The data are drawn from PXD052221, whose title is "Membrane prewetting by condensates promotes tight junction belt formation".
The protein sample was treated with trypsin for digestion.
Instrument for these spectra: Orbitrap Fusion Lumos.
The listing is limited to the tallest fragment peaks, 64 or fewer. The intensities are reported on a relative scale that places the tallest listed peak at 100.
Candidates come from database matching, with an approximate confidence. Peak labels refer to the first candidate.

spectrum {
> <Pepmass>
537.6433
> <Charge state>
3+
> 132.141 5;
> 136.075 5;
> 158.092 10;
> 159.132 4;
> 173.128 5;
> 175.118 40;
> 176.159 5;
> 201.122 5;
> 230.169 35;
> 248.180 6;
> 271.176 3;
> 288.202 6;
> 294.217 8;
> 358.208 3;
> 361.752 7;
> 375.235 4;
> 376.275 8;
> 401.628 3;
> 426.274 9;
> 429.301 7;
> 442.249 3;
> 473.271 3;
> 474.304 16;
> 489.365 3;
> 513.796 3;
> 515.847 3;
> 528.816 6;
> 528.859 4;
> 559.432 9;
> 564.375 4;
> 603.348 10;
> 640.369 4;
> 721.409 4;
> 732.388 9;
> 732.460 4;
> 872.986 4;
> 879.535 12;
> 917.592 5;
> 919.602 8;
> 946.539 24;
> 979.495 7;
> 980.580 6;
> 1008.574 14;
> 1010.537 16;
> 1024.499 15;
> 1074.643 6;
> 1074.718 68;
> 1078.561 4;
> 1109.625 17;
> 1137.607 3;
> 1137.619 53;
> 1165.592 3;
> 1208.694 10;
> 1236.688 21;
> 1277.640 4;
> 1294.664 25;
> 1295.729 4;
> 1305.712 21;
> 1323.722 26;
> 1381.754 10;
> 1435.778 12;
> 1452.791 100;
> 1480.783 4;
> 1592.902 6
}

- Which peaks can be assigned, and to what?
  175.118 (y1) | 288.202 (y2) | 375.235 (y3) | 474.304 (y4) | 603.348 (y5) | 732.388 (y6) | 1024.499 (y8) | 294.217 (b1++) | 879.535 (b3) | 1008.574 (b4) | 1137.619 (b5) | 1236.688 (b6) | 1323.722 (b7) | 158.092 (y1-NH3) | 271.176 (y2-NH3) | 358.208 (y3-NH3) | 1305.712 (b7-H2O) | 559.432 (a1) | 980.580 (a4) | 1109.625 (a5) | 1208.694 (a6) | 1295.729 (a7) | 136.075 (imm Y) | 230.169 (intact tag)

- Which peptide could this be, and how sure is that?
  [TMT6plex]-K[TMT6plex]YEEEVSLR 99%

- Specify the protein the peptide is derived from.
  Keratin 81 (KRT81, A0A8C0P8D1), residues 193 to 201; number of other genes with the same peptide: 1.

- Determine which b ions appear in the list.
  b1, b3, b4, b5, b6 and b7.

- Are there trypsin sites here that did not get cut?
  1 found, after K1.

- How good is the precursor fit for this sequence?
  We calculate m/z 537.6433, so the error is 0.0 ppm.